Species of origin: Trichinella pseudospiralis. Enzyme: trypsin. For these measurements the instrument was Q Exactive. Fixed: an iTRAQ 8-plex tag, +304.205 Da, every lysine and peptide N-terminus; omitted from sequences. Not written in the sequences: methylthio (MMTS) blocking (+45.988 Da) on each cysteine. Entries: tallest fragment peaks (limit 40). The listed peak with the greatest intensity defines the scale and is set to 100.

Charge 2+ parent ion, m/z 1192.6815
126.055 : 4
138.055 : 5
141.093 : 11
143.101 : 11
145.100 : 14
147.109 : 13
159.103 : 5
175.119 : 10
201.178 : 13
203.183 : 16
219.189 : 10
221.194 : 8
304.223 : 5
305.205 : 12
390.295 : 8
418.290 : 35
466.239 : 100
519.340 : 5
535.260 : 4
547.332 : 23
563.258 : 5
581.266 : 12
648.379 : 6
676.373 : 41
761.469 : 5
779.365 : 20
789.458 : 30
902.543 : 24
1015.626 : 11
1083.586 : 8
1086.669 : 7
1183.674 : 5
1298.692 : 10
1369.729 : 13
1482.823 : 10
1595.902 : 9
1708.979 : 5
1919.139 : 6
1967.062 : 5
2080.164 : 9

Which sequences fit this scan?
LEEIIIASKPTN(deam)GFSR
Estimated probability: 99%
Also possible: nothing close

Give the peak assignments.
175.119	y1
390.295	a1
418.290	b1
466.239	y4
519.340	a2
547.332	b2
563.258	y5-H2O
581.266	y5
648.379	a3
676.373	b3
761.469	a4
779.365	y7
789.458	b4
902.543	b5
1015.626	b6
1086.669	b7
1183.674	parent-H2O^2
1298.692	y9
1369.729	y10
1482.823	y11
1595.902	y12
1708.979	y13
1919.139	b12
1967.062	y15

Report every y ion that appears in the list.
y1, y4, y5, y7, y9, y10, y11, y12, y13 and y15.